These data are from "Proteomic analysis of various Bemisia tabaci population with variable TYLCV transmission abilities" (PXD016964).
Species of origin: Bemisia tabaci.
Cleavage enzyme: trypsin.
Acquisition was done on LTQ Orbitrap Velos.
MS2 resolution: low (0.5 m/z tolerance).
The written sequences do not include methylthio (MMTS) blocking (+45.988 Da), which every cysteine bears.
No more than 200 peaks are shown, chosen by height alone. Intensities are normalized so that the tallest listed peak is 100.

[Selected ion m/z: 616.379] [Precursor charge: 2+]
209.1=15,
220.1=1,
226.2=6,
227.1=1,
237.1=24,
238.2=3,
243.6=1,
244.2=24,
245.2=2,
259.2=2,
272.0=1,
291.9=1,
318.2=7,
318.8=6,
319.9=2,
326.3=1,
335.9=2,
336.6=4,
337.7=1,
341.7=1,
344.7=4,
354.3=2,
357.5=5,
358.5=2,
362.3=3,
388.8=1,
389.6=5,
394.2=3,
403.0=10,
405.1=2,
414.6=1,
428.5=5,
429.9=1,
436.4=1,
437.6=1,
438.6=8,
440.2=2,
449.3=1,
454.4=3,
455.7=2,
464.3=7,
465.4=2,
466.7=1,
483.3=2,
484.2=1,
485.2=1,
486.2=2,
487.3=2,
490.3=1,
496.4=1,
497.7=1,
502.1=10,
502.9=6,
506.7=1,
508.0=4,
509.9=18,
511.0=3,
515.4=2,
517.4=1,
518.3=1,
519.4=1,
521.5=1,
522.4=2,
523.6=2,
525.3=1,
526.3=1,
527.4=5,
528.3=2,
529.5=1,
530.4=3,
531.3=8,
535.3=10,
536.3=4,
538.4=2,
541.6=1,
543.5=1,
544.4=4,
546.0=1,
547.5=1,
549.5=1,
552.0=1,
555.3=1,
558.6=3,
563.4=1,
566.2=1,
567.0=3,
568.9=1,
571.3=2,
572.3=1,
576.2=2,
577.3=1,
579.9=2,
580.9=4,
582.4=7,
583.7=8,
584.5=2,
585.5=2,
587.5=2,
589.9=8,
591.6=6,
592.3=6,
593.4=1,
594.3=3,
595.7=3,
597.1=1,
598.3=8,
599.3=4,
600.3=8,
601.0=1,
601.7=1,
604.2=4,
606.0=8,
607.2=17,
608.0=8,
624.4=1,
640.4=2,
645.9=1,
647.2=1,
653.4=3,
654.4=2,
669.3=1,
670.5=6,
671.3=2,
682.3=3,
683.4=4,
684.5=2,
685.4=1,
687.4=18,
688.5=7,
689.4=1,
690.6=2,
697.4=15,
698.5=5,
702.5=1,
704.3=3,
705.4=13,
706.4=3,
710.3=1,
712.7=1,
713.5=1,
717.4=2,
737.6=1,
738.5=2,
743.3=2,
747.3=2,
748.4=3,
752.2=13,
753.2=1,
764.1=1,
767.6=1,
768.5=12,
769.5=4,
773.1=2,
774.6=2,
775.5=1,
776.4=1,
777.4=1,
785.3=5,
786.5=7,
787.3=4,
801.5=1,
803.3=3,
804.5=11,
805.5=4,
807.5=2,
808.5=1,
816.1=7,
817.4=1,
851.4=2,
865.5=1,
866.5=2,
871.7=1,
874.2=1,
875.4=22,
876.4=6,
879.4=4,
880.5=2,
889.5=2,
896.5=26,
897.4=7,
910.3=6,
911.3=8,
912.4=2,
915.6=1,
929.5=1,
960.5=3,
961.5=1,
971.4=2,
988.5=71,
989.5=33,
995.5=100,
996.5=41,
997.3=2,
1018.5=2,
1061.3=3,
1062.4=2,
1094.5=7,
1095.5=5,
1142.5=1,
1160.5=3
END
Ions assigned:
- y2, 244.2
- y5, 527.4
- y7, 697.4
- y8, 768.5
- y9, 896.5
- y10, 995.5
- b2, 237.1
- b4, 464.3
- b5, 535.3
- b6, 592.3
- b7, 705.4
- b8, 804.5
- b8 2+, 403.0
- b9, 875.4
- b10, 988.5
- b3-H2O, 318.2
- b7-H2O, 687.4
- b8-H2O, 786.5
- a2, 209.1
- precursor-H2O 2+, 607.2
- b4 isotope, 465.4
- y5 isotope, 528.3
- b5 isotope, 536.3
- b6 isotope, 593.4
- b7-H2O isotope, 688.5
- y7 isotope, 698.5
- b7 isotope, 706.4
- y8 isotope, 769.5
- b8 isotope, 805.5
- b9 isotope, 876.4
- y9 isotope, 897.4
- b10 isotope, 989.5
- y10 isotope, 996.5
Candidate peptides: {"HVVQAGIVAIPK": "65%", "HVVQAGLVAIPK": "35%"}